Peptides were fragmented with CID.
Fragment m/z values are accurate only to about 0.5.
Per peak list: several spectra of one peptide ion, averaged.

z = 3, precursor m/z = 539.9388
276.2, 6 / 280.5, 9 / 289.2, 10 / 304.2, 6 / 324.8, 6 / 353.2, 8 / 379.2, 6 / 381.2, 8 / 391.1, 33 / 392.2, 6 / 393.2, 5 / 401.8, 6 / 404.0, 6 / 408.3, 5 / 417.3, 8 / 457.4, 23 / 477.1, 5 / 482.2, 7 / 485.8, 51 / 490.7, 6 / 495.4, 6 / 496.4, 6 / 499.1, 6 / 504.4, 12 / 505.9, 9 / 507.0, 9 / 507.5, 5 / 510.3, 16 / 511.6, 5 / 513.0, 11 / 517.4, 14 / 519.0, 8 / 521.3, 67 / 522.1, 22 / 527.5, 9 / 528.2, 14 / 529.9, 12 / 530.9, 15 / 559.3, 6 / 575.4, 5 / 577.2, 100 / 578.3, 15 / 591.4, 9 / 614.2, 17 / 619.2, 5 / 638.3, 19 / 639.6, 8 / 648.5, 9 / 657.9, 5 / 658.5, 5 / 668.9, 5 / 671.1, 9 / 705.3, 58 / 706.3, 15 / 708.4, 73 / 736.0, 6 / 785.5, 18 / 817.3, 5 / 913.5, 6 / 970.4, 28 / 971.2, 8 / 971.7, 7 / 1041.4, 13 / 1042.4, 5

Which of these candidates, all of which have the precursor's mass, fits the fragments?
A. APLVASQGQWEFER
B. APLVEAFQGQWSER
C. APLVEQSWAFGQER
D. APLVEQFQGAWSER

Option D.

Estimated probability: 99%
Annotation: y4^2+ = 289.2, y2 = 304.2, b4 = 381.2, y3 = 391.1, y3 iso1 = 392.2, y7^2+ = 417.3, b8^2+ = 457.4, b9^2+ = 485.8, y8^2+ = 490.7, b5 = 510.3, b10^2+ = 521.3, y4-18 = 559.3, y4 = 577.2, y4 iso1 = 578.3, b11^2+ = 614.2, y10^2+ = 619.2, b6 = 638.3, b12^2+ = 657.9, y11^2+ = 668.9, y6 = 705.3, y6 iso1 = 706.3, b7 = 785.5, b8 = 913.5, b9 = 970.4, b10 = 1041.4, b10 iso1 = 1042.4